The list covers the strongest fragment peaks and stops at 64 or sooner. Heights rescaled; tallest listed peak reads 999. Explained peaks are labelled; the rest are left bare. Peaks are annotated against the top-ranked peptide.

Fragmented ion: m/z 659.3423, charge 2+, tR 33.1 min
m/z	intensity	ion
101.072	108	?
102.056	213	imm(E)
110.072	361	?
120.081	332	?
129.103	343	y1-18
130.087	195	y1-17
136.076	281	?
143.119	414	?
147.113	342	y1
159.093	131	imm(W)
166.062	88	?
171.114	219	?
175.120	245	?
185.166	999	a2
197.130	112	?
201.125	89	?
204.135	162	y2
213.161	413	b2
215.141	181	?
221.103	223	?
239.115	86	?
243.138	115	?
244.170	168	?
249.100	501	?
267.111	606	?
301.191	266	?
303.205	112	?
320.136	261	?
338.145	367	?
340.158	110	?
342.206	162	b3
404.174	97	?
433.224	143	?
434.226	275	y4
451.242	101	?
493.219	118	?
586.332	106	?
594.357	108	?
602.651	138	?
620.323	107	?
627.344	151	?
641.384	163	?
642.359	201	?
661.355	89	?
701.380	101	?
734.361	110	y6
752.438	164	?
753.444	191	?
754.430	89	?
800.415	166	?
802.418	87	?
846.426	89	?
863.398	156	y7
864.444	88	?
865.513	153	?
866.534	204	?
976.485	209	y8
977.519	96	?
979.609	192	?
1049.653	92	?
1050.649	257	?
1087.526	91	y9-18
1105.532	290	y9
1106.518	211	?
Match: VIELENWTEGK [99%]
PTMs: none
Formula: C59H92N14O20
Error: +6.7 ppm
From protein: Ethylmalonyl-CoA decarboxylase (ECHDC1, Q9NTX5)
Residues the ladder does not order: V1-I2, N6-W7, T8-E9

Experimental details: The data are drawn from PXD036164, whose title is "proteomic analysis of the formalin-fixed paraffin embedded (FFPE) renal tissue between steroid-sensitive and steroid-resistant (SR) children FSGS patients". The sample comes from Homo sapiens. Sample conditions: material: kidney biopsy, formalin-fixed paraffin-embedded; clinical group: focal segmental glomerulosclerosis (children). Protease used: trypsin. Fragmentation: HCD; instrument: Q Exactive HF.